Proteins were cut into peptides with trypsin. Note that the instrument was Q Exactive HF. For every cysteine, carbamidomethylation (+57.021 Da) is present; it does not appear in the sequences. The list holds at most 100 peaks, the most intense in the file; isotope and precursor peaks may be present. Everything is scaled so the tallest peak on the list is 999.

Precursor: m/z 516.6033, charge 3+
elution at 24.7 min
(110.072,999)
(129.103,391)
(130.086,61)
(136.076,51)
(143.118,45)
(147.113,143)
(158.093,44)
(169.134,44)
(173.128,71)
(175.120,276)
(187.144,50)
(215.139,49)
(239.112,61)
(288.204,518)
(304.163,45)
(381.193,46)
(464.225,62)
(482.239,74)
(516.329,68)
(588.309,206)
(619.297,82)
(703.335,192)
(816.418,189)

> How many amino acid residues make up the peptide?
A total of 15 residues.

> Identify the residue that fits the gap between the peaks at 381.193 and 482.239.
Subtraction gives 101.046, which matches the residue mass of threonine (T) (101.048).

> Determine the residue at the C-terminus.
That is arginine (R).

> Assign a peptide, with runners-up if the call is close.
HTAATHLLDGGADLR [firm, 99%]

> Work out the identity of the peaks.
110.072 (immonium H), 158.093 (y1-NH3), 175.120 (y1), 239.112 (b2), 288.204 (y2), 381.193 (b4), 464.225 (b5-H2O), 482.239 (b5), 588.309 (y6), 619.297 (b6), 703.335 (y7), 816.418 (y8)